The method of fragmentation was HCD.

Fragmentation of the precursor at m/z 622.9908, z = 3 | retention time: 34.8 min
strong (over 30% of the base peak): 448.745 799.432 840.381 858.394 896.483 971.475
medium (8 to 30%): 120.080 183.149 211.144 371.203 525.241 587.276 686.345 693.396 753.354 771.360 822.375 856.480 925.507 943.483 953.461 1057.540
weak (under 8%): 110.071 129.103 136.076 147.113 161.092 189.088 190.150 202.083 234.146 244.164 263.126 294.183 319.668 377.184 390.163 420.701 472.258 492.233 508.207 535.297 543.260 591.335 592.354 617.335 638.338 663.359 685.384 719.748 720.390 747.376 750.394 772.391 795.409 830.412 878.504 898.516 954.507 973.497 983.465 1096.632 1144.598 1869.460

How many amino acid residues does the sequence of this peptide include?
16 residues long.

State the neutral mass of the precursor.
1865.951 Da, obtained as 3 × (m/z − 1.00728).

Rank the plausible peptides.
- [Acetyl]-RETNLDSLPLVDTHSK, 99%

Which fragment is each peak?
147.113 (y1), 234.146 (y2), 371.203 (y3), 472.258 (y4), 587.276 (y5), 686.345 (y6), 799.432 (y7), 896.483 (y8), 448.745 (y8(2+)), 543.260 (b4), 771.360 (b6), 858.394 (b7), 971.475 (b8), 129.103 (y1-H2O), 525.241 (b4-H2O), 263.126 (b4-H2O(2+)), 319.668 (b5-H2O(2+)), 753.354 (b6-H2O), 377.184 (b6-H2O(2+)), 840.381 (b7-H2O), 420.701 (b7-H2O(2+)), 953.461 (b8-H2O), 943.483 (a8), 183.149 (internal LP-CO), 211.144 (internal LP), 110.071 (Imm-H)

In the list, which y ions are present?
y1, y2, y3, y4, y5, y6, y7 and y8.

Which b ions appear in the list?
b4, b6, b7 and b8.

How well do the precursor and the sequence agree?
The m/z calculates to 622.9900, so the error is +1.2 ppm.